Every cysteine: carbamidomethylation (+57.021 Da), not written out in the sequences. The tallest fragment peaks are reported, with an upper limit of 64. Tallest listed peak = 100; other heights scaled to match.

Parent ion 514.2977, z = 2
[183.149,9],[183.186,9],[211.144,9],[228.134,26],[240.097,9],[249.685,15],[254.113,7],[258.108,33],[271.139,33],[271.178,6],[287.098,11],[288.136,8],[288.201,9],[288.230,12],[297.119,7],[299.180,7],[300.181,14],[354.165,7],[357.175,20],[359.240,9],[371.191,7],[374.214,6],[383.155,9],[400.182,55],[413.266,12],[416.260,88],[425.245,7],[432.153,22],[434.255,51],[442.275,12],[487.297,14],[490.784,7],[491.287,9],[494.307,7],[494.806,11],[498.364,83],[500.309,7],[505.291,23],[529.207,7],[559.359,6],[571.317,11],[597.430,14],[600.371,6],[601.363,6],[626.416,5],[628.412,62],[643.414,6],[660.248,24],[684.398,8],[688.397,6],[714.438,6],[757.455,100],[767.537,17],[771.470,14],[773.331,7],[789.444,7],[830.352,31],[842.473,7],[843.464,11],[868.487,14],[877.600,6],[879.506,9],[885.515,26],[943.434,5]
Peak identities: 228.134 int VGA | 240.097 int QE-H2O | 254.113 b2-NH3 | 258.108 int QE | 271.139 b2 | 271.178 y2-NH3 | 288.201 y2 | 359.240 y3 | 371.191 int QEI | 383.155 b3-NH3 | 400.182 b3 | 416.260 y4 | 434.255 y8-H2O(2+) | 505.291 precursor-H2O(2+) | 628.412 y6 | 757.455 y7 | 868.487 y8-NH3 | 885.515 y8
Peptide call: [Carbamyl]-VQEIVGALR
Confidence: firm, 99%
Calculated monoisotopic mass: 1026.5822 Da; Error: -1.3 ppm; Backbone bonds with an ion: 6 of 8; Taxon: Homo sapiens; Observed mass: 1026.581 Da; Order not fixed by the main ion series: I4-V5, L8-R9

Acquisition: Sampled organism(s): Homo sapiens. Recorded for this sample: strain: BT-474; material: cultured breast cancer cells; extract: full proteome, hydrophilic strong anion exchange fractionation; fraction: 5. The digesting enzyme was trypsin. Fragmentation = HCD.